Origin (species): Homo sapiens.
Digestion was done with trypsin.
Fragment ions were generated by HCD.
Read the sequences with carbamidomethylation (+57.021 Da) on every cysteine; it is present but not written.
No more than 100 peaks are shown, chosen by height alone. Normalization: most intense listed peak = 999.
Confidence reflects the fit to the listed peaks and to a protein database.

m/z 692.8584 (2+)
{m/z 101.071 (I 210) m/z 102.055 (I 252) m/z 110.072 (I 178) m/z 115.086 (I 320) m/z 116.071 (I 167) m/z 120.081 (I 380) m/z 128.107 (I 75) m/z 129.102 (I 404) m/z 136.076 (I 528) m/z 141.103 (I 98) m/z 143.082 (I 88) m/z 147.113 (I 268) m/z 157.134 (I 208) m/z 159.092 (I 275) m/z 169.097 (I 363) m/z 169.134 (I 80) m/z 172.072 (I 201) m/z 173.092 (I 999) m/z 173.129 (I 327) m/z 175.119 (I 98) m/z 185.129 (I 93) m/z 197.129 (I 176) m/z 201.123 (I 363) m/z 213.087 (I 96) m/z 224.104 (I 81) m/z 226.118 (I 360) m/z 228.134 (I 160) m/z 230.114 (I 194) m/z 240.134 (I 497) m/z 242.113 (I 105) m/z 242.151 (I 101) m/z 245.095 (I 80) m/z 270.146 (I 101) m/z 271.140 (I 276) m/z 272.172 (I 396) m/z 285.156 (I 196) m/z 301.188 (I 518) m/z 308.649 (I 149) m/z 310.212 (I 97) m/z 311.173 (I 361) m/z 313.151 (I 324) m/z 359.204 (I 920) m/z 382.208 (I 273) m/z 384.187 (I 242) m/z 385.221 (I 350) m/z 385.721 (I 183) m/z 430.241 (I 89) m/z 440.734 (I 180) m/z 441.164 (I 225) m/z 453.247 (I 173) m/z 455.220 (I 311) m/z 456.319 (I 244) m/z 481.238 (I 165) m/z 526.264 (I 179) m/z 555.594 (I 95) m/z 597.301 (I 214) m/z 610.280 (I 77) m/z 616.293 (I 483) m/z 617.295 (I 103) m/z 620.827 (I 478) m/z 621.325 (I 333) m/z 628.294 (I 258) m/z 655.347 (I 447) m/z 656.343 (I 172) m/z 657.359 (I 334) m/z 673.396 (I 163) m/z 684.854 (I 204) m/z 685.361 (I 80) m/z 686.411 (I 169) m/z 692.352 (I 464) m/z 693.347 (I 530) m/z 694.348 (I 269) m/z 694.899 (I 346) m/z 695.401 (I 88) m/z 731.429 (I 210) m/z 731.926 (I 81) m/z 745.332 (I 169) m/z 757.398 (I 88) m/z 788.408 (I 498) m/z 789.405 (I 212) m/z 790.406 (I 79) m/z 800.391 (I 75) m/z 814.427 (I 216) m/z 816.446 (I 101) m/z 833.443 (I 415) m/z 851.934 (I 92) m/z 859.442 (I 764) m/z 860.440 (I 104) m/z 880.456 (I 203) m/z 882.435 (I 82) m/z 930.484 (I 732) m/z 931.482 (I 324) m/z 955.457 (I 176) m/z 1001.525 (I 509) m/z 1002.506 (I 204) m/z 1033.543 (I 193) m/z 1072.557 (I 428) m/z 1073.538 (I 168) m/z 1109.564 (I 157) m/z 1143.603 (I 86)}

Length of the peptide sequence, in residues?
14 residues.

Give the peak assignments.
| m/z | ion |
|---|---|
| 175.12 | y1 +R |
| 272.17 | y2 +P |
| 359.20 | y3 +S |
| 430.24 | y4 +A |
| 788.41 | y7 +MNL |
| 859.44 | y8 +A |
| 930.48 | y9 +A |
| 1001.53 | y10 +A |
| 1072.56 | y11 +A |
| 1143.60 | y12 +A |
| 620.83 | y13++ +P |
| 242.11 | b2 +[Carbamyl]-TP |
| 313.15 | b3 +A |
| 384.19 | b4 +A |
| 455.22 | b5 +A |
| 526.26 | b6 +A |
| 597.30 | b7 +A |
| 955.46 | b10 +MNL |
| 224.10 | b2-H2O |
| 285.16 | a3 |
| 240.13 | internal PAA |
| 311.17 | internal PAAA |
| 382.21 | internal PAAAA |
| 453.25 | internal PAAAAA |
| 621.33 | y13++ iso1 |
| 789.41 | y7 iso1 |
| 790.41 | y7 iso2 |
| 860.44 | y8 iso1 |
| 931.48 | y9 iso1 |

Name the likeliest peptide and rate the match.
[Carbamyl]-TPAAAAAMNLASPR
Certainty: 90%
Other contenders: -

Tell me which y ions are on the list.
y1, y2, y3, y4, y7, y8, y9, y10, y11, y12 and y13.

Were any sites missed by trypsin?
No missed cleavages.

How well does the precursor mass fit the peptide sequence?
Calculated m/z 692.8537 implies an error of +6.8 ppm.